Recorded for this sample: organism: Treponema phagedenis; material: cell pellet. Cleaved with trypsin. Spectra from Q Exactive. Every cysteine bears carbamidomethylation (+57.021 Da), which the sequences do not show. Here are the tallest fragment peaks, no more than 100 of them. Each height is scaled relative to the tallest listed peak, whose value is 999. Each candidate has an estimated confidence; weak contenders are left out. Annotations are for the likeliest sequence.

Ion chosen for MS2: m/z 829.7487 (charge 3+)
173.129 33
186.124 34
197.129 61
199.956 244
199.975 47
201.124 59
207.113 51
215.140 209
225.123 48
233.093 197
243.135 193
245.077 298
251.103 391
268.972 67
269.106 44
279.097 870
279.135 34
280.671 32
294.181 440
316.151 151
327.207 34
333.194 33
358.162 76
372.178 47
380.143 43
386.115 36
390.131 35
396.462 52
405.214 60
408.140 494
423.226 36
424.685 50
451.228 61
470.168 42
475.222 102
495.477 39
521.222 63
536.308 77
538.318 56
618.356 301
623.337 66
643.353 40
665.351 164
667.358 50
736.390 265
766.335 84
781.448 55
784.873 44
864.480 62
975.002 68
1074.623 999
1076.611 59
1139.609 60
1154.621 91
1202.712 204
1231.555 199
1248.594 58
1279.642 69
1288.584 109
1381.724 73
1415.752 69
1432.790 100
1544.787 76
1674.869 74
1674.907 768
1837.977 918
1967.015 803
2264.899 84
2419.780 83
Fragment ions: {"y2": 294.181, "y3": 423.226, "y4": 536.308, "y5": 665.351, "y6": 736.390, "y7": 864.480, "y9": 1074.623, "y10": 1202.712, "y15": 1674.907, "y16": 1837.977, "y17": 1967.015, "b2": 279.097, "b3": 408.140, "b4": 521.222, "y3-H2O": 405.214, "y17-H2O^2": 975.002, "b3-H2O": 390.131, "a2": 251.103, "a3": 380.143, "internal EL-CO": 215.140, "internal EL-H2O": 225.123, "internal EL": 243.135, "internal DE": 245.077, "internal DEL": 358.162, "internal ELE": 372.178}
Sequence: YDELEYGSVNDKPLKAELEFK (near certain, 99%)
Modifications: none
Chemical formula: C113H171N25O38
Intensity explained: 69%
Bond coverage: 13 of 20
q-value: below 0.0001
Protein match: ABC transporter ATP-binding protein (FUT82_14270, A0A0B7GV16)
Location: 329-349
Measured neutral mass: 2486.224 Da
Stretches of unproven order: Y1-D2, G7-D11, P13-L14, F20-K21